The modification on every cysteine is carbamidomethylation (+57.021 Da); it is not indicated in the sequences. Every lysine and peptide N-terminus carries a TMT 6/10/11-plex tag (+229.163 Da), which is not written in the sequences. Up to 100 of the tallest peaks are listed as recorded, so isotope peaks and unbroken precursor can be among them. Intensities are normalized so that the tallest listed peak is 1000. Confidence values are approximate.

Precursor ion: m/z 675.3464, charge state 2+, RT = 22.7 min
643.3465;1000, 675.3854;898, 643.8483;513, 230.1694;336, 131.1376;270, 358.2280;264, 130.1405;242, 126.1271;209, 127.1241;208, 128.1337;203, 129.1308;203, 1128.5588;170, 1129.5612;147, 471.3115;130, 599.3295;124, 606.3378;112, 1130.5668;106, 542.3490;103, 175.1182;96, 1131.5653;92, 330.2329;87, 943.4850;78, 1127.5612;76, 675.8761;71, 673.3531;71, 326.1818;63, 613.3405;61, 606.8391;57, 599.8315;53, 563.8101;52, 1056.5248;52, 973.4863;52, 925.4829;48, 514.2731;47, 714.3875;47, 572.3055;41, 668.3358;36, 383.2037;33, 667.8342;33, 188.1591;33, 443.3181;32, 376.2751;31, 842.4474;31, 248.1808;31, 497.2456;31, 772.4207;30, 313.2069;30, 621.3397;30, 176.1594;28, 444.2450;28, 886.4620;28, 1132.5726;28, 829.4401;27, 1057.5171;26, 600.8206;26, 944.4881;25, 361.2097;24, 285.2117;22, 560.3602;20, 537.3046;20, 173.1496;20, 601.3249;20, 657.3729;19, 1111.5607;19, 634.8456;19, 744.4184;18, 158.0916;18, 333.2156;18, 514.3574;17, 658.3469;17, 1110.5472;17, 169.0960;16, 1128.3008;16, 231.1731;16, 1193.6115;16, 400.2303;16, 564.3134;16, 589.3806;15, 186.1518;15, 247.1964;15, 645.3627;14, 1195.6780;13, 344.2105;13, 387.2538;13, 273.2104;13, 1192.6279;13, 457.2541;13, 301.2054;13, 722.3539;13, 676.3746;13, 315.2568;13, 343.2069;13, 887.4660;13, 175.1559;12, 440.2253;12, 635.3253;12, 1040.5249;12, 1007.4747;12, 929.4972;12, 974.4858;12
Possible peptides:
1) M(+15.99)MQTVGGGPAR	65%
2) MM(+15.99)QTVGGGPAR	25%
Positional isomers that this scan does not fully resolve.
Source protein: Zinc finger protein 521 (Znf521, Q6KAS7) | Protein positions: 619-629 | Observed mass: 1348.678 Da
Labelled peaks, assuming the first: tag reporter at 126.1271, tag reporter at 127.1241, tag reporter at 128.1337, tag reporter at 129.1308, tag reporter at 130.1405, tag reporter at 131.1376, y1-NH3 at 158.0916, y1 at 175.1182, cleaved tag at 230.1694, cleaved tag iso1 at 231.1731, y3-NH3 at 326.1818, y3 at 343.2069, y4-NH3 at 383.2037, y4 at 400.2303, y5-NH3 at 440.2253, b2-CH4SO at 444.2450, y5 at 457.2541, y6-NH3 at 497.2456, y6 at 514.2731, b3-CH4SO at 572.3055, y7 at 613.3405, p-CH4SO^2 at 643.3465, p-CH4SO^2 iso1 at 643.8483, b4-CH4SO at 673.3531, y8 at 714.3875, b5-CH4SO at 772.4207, b6-CH4SO at 829.4401, y9 at 842.4474, b7-CH4SO at 886.4620, b7-CH4SO iso1 at 887.4660, b8-CH4SO at 943.4850, b8-CH4SO iso1 at 944.4881, y10 at 973.4863, y10 iso1 at 974.4858, b8 at 1007.4747

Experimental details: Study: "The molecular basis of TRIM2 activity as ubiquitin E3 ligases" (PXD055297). Organisms in this study: Homo sapiens and Mus musculus. The sample: method: TMT isobaric labelling, high pH reversed-phase fractionation, nanoLC-MS/MS DDA; fraction: fraction 11. Cleavage enzyme: trypsin. The peptide ions were fragmented by HCD.